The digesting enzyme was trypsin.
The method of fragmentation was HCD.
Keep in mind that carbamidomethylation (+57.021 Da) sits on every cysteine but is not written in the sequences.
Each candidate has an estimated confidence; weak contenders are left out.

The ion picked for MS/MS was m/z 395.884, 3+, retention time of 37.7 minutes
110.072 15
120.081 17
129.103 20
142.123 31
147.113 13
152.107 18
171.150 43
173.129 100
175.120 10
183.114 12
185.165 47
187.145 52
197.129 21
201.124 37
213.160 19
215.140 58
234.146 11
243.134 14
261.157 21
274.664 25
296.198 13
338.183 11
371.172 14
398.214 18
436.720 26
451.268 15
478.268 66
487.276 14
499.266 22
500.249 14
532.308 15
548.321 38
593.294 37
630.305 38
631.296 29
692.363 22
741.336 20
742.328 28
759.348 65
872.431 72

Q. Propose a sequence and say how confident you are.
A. LTVLQ(deam)MTHNK (0.99)

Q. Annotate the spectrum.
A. 147.113 y1, 261.157 y2, 398.214 y3, 499.266 y4, 630.305 y5, 759.348 y6, 872.431 y7, 436.720 y7++, 215.140 b2, 129.103 y1-H2O, 741.336 y6-H2O, 742.328 y6-NH3, 371.172 y6-H2O++, 197.129 b2-H2O, 296.198 b3-H2O, 187.145 a2, 173.129 TV-CO internal, 183.114 TV-H2O internal, 185.165 VL-CO internal, 201.124 TV internal, 213.160 VL internal, 243.134 LQ(deam) internal, 110.072 imm. H

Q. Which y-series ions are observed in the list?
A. y1, y2, y3, y4, y5, y6 and y7.

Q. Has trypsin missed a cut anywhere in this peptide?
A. The peptide contains none.

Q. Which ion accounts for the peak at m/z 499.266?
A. The peak at m/z 499.266 is assigned to y4, which represents the last 4 residues (THNK), charge 1+.

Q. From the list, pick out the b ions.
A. b2.